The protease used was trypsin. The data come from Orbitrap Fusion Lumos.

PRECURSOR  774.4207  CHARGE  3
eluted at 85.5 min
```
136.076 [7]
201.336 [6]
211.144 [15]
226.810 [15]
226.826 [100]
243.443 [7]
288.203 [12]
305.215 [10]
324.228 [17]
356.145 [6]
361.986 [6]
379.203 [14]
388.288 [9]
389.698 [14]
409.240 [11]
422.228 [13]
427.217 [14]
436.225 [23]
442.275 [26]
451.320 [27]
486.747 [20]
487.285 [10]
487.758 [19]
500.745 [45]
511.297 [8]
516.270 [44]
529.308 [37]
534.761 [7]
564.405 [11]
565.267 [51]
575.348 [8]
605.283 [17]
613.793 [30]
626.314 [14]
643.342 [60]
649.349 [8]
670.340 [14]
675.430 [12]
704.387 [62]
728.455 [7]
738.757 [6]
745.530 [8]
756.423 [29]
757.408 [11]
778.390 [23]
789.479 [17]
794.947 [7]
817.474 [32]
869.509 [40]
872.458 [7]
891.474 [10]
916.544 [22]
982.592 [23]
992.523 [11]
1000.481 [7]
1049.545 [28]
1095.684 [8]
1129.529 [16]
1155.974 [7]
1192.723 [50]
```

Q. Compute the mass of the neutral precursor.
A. 2320.240 Da, the result of (m/z minus 1.00728) times 3.

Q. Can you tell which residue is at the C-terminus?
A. Arginine, written R.

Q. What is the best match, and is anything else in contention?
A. (+304.21)-HSPMNEEPLLLIPEELR, 99%

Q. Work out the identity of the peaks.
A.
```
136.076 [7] [?]
201.336 [6] [?]
211.144 [15] [int(PL)]
226.810 [15] [?]
226.826 [100] [?]
243.443 [7] [?]
288.203 [12] [y2]
305.215 [10] [tag ion]
324.228 [17] [int(PLL)]
356.145 [6] [int(EEP)]
361.986 [6] [?]
379.203 [14] [b4 2+]
388.288 [9] [?]
389.698 [14] [?]
409.240 [11] [?]
422.228 [13] [?]
427.217 [14] [b5-H2O 2+]
436.225 [23] [b5 2+]
442.275 [26] [b1]
451.320 [27] [?]
486.747 [20] [?]
487.285 [10] [?]
487.758 [19] [?]
500.745 [45] [b6 2+]
511.297 [8] [b2-H2O]
516.270 [44] [?]
529.308 [37] [b2]
534.761 [7] [?]
564.405 [11] [?]
565.267 [51] [b7 2+]
575.348 [8] [?]
605.283 [17] [b8-NH3 2+]
613.793 [30] [b8 2+]
626.314 [14] [y5-NH3]
643.342 [60] [y5]
649.349 [8] [?]
670.340 [14] [b9 2+]
675.430 [12] [?]
704.387 [62] [?]
728.455 [7] [?]
738.757 [6] [?]
745.530 [8] [?]
756.423 [29] [y6]
757.408 [11] [b4]
778.390 [23] [?]
789.479 [17] [?]
794.947 [7] [?]
817.474 [32] [?]
869.509 [40] [y7]
872.458 [7] [?]
891.474 [10] [?]
916.544 [22] [?]
982.592 [23] [y8]
992.523 [11] [?]
1000.481 [7] [b6]
1049.545 [28] [?]
1095.684 [8] [y9]
1129.529 [16] [b7]
1155.974 [7] [?]
1192.723 [50] [y10]
```

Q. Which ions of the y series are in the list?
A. y2, y5, y6, y7, y8, y9 and y10.

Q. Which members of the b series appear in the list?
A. b1, b2, b4, b5, b6, b7, b8 and b9.

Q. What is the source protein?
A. Serine protein kinase (prkA, Q6MR70), residues 170 to 186.

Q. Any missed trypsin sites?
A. Zero missed sites.